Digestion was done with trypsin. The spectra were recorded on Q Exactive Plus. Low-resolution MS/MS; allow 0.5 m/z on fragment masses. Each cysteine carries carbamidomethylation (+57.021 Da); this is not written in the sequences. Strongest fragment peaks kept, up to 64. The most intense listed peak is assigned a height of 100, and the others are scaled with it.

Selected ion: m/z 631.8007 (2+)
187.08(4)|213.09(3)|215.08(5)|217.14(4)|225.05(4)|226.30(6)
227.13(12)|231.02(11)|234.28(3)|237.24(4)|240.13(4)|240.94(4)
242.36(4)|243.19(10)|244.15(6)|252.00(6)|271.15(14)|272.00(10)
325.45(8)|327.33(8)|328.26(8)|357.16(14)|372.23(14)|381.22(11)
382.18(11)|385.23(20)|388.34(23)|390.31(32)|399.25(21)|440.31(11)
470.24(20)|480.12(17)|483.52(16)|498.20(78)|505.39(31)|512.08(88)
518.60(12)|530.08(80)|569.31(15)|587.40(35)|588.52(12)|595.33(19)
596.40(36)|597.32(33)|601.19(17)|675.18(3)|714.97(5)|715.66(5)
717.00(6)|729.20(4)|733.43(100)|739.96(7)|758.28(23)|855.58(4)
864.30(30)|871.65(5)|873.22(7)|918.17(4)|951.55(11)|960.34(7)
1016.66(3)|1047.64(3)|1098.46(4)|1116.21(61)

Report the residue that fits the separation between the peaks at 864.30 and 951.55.
The two peaks differ by 87.25; this matches serine (S), residue mass 87.03.

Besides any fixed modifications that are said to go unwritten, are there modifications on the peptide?
Yes. To report: cyclisation to pyroglutamate on the N-terminus.

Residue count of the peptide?
The peptide is 12 residues long.

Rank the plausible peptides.
[-17.0265]-QSLSMVEDSGVK
Probability correct: 99%

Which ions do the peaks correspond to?
y7 at 733.43, b5-18 at 512.08, b5 at 530.08, y4 at 390.31, y5 at 505.39, y8 at 864.30, b7 at 758.28, b4 at 399.25, y4-18 at 372.23, b4-18 at 381.22, y9 at 951.55, b8 at 873.22, b9 at 960.34, b11-18 at 1098.46, y10-17 at 1047.64